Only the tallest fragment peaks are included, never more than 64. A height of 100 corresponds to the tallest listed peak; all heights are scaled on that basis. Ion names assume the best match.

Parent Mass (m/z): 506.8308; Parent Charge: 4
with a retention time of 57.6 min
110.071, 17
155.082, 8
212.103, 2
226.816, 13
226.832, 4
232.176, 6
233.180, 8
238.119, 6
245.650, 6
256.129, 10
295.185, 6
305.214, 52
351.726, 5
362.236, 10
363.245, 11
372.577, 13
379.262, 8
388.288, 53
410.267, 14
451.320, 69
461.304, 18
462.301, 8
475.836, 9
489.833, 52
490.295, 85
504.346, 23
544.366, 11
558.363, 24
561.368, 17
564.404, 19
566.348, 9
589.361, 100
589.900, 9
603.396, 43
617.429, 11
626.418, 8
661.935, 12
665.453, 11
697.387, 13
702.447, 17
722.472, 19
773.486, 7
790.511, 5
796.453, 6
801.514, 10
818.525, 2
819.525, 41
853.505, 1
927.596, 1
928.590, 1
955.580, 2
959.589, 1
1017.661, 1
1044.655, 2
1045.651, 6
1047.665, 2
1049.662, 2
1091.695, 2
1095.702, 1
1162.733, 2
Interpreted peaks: 155.082 = internal PG, 238.119 = internal PGT-18, 256.129 = internal PGT, 305.214 = whole tag, 362.236 = b1, 410.267 = y5^2+, 451.320 = y1, 462.301 = a2, 490.295 = b2, 504.346 = internal AK[TMTpro], 561.368 = a3, 564.404 = y2, 589.361 = b3, 603.396 = b6^2+, 617.429 = internal LAK[TMTpro], 626.418 = y6^2+, 661.935 = y7^2+, 665.453 = y3, 702.447 = b4, 722.472 = y4, 773.486 = b5, 801.514 = y5-18, 819.525 = y5
Best hit: [TMTpro]-GQVLAK[TMTpro]PGTIK[TMTpro]
Confidence in the match: high, 99%
Modified residues: a TMTpro tag on the N-terminus, a TMTpro tag on K6 and a TMTpro tag on K11; Elemental formula: C74[13C]21H165N17[15N]6O23; Theoretical neutral mass: 2023.2975 Da; Matched intensity: 64%; Bonds covered: 10 of 10; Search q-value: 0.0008; Stretches of unproven order: none

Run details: The proteins underwent trypsin digestion. The mass spectrometer was Orbitrap Fusion Lumos.